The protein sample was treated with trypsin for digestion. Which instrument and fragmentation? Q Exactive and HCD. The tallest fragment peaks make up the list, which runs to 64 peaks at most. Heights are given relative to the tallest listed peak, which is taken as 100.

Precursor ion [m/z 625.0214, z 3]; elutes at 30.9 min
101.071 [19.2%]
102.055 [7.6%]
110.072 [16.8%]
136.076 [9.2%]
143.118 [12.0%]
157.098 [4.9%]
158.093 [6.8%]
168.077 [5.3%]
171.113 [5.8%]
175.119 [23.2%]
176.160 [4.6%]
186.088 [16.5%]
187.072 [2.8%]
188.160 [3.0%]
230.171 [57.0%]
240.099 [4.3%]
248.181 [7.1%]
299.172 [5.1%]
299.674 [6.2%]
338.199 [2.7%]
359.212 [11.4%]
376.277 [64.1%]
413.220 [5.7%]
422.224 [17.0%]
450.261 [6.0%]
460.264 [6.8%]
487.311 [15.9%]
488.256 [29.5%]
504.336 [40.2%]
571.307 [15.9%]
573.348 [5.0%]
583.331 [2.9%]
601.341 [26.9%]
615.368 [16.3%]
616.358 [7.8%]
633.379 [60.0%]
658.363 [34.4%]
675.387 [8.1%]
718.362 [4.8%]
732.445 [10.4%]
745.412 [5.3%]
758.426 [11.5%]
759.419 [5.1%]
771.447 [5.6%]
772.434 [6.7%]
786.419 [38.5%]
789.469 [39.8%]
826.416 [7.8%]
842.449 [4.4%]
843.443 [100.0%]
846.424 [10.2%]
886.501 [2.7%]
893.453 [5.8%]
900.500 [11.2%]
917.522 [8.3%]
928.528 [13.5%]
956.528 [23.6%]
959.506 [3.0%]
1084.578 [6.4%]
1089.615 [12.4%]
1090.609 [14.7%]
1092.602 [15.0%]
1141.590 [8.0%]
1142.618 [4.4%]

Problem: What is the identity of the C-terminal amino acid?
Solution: Lysine, symbol K.

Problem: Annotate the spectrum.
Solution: 376.277 = y1 +K[TMT6plex] | 504.336 = y2 +Q | 633.379 = y3 +E | 732.445 = y4 +V | 789.469 = y5 +G | 917.522 = y6 +Q | 359.212 = b1 +[TMT6plex]-E | 488.256 = b2 +E | 601.341 = b3 +L | 658.363 = b4 +G | 786.419 = b5 +Q | 843.443 = b6 +G | 956.528 = b7 +L | 1084.578 = b8 +Q | 487.311 = y2-NH3 | 615.368 = y3-H2O | 900.500 = y6-NH3 | 450.261 = y6-H2O^2+ | 583.331 = b3-H2O | 826.416 = b6-NH3 | 460.264 = a2 | 573.348 = a3 | 758.426 = a5 | 928.528 = a7 | 143.118 = int. LG-CO | 157.098 = int. GV | 158.093 = int. GQ-CO | 171.113 = int. LG | 186.088 = int. GQ | 299.172 = int. LGQ | 101.071 = Q immonium | 102.055 = E immonium | 230.171 = whole tag

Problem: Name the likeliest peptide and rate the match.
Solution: [TMT6plex]-EELGQGLQGVEQK[TMT6plex]
Probability: 0.99

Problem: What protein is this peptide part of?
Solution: Cytoskeleton-associated protein 4 (CKAP4, Q07065), residues 149 to 161.

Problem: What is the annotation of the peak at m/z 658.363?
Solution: m/z 658.363 is identified as b4, representing the first 4 residues (EELG), charge 1+.